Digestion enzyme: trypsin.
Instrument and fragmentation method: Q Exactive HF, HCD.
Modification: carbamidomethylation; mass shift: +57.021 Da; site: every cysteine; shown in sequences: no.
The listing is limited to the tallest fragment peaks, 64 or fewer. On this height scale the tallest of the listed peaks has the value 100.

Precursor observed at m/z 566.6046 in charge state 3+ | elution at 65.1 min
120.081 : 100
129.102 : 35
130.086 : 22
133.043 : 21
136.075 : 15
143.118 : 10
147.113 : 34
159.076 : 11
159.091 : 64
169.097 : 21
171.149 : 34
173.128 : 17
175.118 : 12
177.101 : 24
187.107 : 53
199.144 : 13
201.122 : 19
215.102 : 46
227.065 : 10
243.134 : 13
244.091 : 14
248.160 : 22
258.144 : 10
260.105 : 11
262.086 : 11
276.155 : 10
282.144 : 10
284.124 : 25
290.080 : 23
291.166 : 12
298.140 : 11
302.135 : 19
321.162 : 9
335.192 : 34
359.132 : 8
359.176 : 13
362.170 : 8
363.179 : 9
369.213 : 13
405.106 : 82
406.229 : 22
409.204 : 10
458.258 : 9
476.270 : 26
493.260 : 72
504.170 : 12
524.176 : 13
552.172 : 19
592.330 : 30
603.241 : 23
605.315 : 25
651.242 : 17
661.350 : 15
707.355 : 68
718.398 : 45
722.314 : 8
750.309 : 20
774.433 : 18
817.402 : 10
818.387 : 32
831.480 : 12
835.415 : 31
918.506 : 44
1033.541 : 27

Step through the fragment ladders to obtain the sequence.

The 3+ precursor at m/z 566.6046 corresponds to a neutral mass of 1696.792 Da.

y ladder from the C-terminus, baseline water + proton = 19.018:
y1 147.113: +128.095 = K
y2 248.160: +101.047 = T
y3 335.192: +87.032 = S
y4 406.229: +71.037 = A
y5 493.260: +87.031 = S
y6 592.330: +99.070 = V
y7 707.355: +115.025 = D
y8 835.415: +128.060 = Q
How far from the last y ion to MH+? 862.38 = an unassigned stretch

Beginning at a proton (1.007), read the b ions from the N-terminus:
b2 199.144: +198.137 = maybe V + V
b3 359.176: +160.032 = C(+57.02)
b5 603.241: +244.065 = possibly D + E
b6 750.309: +147.068 = F

Joining the ladders at b 750.309 and y 835.415: 113.08 = L/I

Sequence with mass gaps: (198.137 Da)C(244.065 Da)FLQDVSASTK. Mass does not tell L from I, so L stands for either.

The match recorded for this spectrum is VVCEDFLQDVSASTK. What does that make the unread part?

198.137 = VV (calculated 198.137)
244.065 = ED (calculated 244.070)
The peptide's calculated mass is 1696.798 Da.

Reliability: firm, 99%
Matched peaks: Imm-F = 120.081, y1-H2O+ = 129.102, y1-NH3+ = 130.086, Imm-C(cam) = 133.043, y1+ = 147.113, a2+ = 171.149, b2+ = 199.144, y2+ = 248.160, int VSA = 258.144, int DVS-H2O = 284.124, int DVS = 302.135, y3+ = 335.192, b3+ = 359.176, int CED = 405.106, y4+ = 406.229, y8-H2O++ = 409.204, y5+ = 493.260, int CEDF = 552.172, y6+ = 592.330, b5+ = 603.241, y7+ = 707.355, a6+ = 722.314, b6+ = 750.309, y8-H2O+ = 817.402, y8-NH3+ = 818.387, y8+ = 835.415